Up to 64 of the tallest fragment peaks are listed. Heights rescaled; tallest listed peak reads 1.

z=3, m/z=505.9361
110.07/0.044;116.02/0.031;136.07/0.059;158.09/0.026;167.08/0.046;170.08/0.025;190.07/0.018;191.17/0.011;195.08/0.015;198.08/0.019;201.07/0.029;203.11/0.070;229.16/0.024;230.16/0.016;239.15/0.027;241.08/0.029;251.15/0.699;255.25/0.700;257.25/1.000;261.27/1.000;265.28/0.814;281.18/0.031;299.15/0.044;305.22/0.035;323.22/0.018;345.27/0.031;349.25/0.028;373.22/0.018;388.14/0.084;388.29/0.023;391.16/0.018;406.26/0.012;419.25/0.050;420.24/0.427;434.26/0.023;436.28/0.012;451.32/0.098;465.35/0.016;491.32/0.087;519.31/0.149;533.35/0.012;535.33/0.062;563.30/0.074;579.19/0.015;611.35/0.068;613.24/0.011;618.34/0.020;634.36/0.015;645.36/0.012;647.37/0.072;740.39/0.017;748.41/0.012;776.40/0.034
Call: [+304.2071]-DVQEEC[+57.0215]K[+304.2071]
Confidence: 99%
Precursor error: -2.1 ppm; Backbone bonds with an ion: 6 of 6; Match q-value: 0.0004; Measured neutral mass: 1514.786 Da
Fragment annotation:
420.24,b1
519.31,b2
451.32,y1
491.32,a2
647.37,b3
611.35,y2
740.39,y3

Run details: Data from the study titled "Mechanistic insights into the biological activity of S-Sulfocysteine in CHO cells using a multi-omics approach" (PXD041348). Derived from Cricetulus griseus. Protease: trypsin. Measurements were performed with timsTOF Pro as the instrument.